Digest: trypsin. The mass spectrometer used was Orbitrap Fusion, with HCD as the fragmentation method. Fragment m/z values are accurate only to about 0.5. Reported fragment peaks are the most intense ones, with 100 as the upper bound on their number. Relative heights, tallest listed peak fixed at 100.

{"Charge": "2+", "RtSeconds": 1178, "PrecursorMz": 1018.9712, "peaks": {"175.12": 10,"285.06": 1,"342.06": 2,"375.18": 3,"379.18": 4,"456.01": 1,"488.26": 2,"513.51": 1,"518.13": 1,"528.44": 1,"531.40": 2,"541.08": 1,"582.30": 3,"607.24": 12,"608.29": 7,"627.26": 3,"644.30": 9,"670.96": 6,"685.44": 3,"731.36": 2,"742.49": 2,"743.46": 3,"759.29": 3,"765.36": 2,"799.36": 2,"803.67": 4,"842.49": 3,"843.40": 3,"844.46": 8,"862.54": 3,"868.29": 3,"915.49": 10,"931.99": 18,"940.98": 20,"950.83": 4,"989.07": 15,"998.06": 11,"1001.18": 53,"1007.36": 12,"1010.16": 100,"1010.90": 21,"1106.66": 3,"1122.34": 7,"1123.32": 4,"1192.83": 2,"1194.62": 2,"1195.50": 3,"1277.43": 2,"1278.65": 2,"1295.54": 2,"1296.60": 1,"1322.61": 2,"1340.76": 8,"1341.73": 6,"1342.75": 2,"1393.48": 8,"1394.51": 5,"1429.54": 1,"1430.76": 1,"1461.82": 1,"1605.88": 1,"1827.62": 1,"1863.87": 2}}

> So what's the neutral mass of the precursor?
2035.928 Da, from (m/z − 1.00728) × 2.

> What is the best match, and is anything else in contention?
{"FHGMYQQDDRDIRAER": "99%"}

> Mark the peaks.
175.12 = y1, 285.06 = b2, 375.18 = y3, 627.26 = y5-NH3, 644.30 = y5, 759.29 = y6, 915.49 = y7, 931.99 = b15²⁺, 1007.36 = b8, 1010.16 = precursor-H2O²⁺, 1010.90 = precursor-NH3²⁺, 1122.34 = b9, 1123.32 = b9 iso1, 1278.65 = b10, 1393.48 = b11, 1394.51 = b11 iso1

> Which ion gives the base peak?
Assignment for m/z 1010.16: precursor-H2O²⁺, i.e. the whole peptide after loss of water.

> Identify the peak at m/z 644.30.
Peak m/z 644.30 -> y5: the last 5 residues (IRAER), charge 1+.